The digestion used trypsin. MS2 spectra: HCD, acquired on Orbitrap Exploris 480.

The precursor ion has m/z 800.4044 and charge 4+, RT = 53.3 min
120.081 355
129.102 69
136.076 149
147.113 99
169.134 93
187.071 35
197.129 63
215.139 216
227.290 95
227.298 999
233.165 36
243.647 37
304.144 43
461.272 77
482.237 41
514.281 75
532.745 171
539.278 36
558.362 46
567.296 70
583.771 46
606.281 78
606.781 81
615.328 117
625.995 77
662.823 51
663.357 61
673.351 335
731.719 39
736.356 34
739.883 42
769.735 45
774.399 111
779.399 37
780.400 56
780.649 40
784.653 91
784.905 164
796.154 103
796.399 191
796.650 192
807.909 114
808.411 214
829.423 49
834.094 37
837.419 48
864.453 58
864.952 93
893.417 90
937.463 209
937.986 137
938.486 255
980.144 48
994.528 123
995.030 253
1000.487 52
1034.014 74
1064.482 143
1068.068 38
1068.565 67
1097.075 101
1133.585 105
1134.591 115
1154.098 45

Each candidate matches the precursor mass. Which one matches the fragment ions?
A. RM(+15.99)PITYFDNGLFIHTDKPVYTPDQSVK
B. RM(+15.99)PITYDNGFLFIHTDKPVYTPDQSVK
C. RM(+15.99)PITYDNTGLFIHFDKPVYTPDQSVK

It's B: RM(+15.99)PITYDNGFLFIHTDKPVYTPDQSVK. Matched b and y ions stand at 18 for A, 22 for B and 11 for C.

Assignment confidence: high
Peak assignments: immonium F (120.081), y1-H2O (129.102), immonium Y (136.076), y1 (147.113), PV-CO internal (169.134), PV internal (197.129), IT internal (215.139), b2 (304.144), y4 (461.272), HTDK internal (482.237), b4 (514.281), b9++ (532.745), y10++ (567.296), b10++ (606.281), b10++ isotope (606.781), b5 (615.328), b11++ (662.823), y17+++ (663.357), y6 (673.351), b12++ (736.356), y7 (774.399), precursor-NH3++++ (796.154), precursor-NH3++++ isotope (796.399), precursor-NH3++++ 2nd isotope (796.650), y14++ (807.909), y14++ isotope (808.411), b7-CH4SO (829.423), y15++ (864.453), y15++ isotope (864.952), b7 (893.417), y8 (937.463), y16++ (937.986), y16++ isotope (938.486), y17++ (994.528), y17++ isotope (995.030), b9-CH4SO (1000.487), b9 (1064.482), y18++ (1068.068), y18++ isotope (1068.565), y10 (1133.585), y10 isotope (1134.591)